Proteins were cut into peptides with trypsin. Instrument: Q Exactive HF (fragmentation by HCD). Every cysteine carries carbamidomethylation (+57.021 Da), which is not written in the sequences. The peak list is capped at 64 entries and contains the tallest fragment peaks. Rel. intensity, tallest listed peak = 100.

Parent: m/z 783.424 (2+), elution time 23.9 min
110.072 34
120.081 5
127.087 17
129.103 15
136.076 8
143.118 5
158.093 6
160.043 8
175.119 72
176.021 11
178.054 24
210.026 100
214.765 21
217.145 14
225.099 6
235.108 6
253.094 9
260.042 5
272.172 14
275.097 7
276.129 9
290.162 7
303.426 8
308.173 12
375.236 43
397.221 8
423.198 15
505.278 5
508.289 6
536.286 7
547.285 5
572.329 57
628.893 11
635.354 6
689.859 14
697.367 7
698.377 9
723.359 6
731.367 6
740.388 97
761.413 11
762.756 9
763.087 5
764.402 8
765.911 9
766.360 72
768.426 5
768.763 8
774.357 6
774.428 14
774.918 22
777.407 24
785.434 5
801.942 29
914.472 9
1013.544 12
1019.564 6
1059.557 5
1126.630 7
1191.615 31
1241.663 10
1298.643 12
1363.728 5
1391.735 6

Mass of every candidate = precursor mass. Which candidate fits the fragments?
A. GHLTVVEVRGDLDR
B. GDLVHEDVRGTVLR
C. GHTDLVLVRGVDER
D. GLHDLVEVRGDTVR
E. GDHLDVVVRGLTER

Candidate D, GLHDLVEVRGDTVR.

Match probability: 99%
Matched peaks: 110.072 -> Imm-H, 143.118 -> a2+, 158.093 -> y1-NH3+, 175.119 -> y1+, 225.099 -> int HD-CO, 253.094 -> int HD, 290.162 -> b3-H2O+, 308.173 -> b3+, 375.236 -> y3+, 423.198 -> b4+, 508.289 -> a5+, 536.286 -> b5+, 547.285 -> y5+, 572.329 -> y10++, 635.354 -> b6+, 689.859 -> y12-NH3++, 698.377 -> y12++, 764.402 -> b7+, 774.918 -> p-NH3++, 785.434 -> y7-NH3+, 914.472 -> y8-NH3+, 1013.544 -> y9-NH3+, 1019.564 -> b9+, 1059.557 -> b10-NH3+, 1126.630 -> y10-NH3+, 1191.615 -> b11+, 1241.663 -> y11-NH3+, 1363.728 -> a13+, 1391.735 -> b13+